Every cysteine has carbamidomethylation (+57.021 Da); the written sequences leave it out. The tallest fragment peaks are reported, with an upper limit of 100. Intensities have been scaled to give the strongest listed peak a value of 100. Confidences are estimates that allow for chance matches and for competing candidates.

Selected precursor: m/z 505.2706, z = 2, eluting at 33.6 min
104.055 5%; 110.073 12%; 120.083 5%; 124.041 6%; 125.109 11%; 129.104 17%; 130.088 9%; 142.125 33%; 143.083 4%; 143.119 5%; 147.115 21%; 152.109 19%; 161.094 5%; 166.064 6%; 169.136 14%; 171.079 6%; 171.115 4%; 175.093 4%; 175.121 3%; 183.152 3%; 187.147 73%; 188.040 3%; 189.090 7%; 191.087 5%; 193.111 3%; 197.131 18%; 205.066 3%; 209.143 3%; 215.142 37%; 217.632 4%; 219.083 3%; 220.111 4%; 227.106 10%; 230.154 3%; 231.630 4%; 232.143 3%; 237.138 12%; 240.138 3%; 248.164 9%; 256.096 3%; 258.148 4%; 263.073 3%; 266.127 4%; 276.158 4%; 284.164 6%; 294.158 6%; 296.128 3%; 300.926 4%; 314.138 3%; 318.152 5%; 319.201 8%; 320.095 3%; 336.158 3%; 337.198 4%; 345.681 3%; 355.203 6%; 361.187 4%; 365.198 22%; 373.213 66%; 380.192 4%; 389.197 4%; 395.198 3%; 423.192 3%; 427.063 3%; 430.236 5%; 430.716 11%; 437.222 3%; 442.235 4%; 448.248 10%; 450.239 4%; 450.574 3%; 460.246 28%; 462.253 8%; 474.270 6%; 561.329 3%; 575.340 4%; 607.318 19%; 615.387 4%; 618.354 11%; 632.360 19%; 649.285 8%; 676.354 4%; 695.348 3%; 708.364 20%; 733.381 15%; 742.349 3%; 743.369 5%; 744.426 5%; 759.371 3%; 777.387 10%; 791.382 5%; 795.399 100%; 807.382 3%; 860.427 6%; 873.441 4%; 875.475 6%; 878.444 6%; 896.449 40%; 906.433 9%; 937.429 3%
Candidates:
1. LTSTFSPEK (99%)
Mods: none
Monoisotopic mass: 1008.5128 Da
Protein: UDP-N-acetylmuramoyl-tripeptide--D-alanyl-D-alanine ligase (murF, A0A7Z8G501)
Neutral mass: 1008.527 Da
What each peak is: 795.399 (y7+); 187.147 (a2+); 373.213 (y3+); 896.449 (y8+); 215.142 (b2+); 460.246 (y4+); 147.115 (y1+); 708.364 (y6+); 607.318 (y5+); 197.131 (b2-H2O+); 129.104 (y1-H2O+); 227.106 (internal-PE); 777.387 (y7-H2O+); 130.088 (y1-NH3+); 189.090 (internal-TS); 284.164 (b3-H2O+); 878.444 (y8-H2O+); 355.203 (y3-H2O+); 171.079 (internal-TS-H2O); 318.152 (internal-STF-H2O); 161.094 (internal-TS-CO); 120.083 (imm F); 276.158 (y2+); 258.148 (y2-H2O+); 389.197 (y7-H2O++); 442.235 (y4-H2O+); 296.128 (internal-SPE-H2O); 345.681 (y6-H2O++); 336.158 (internal-STF); 423.192 (internal-STFS); 314.138 (internal-SPE)
Probable second peptide in the scan: M(ox)ADAMIEGR/2 at m/z 505.23, with 175.121 (y1+); 219.083 (b2+); 232.143 (y2+); 361.187 (y3+); 474.270 (y4+); 676.354 (y6+); 791.382 (y7+)

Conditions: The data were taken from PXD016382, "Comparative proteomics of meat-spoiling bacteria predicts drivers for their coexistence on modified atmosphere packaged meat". Sample conditions: material: bacterial cells; medium: meat simulation medium; time: exponential growth phase. The protein sample was treated with trypsin for digestion. MS/MS on Q Exactive HF-X, fragmentation by HCD.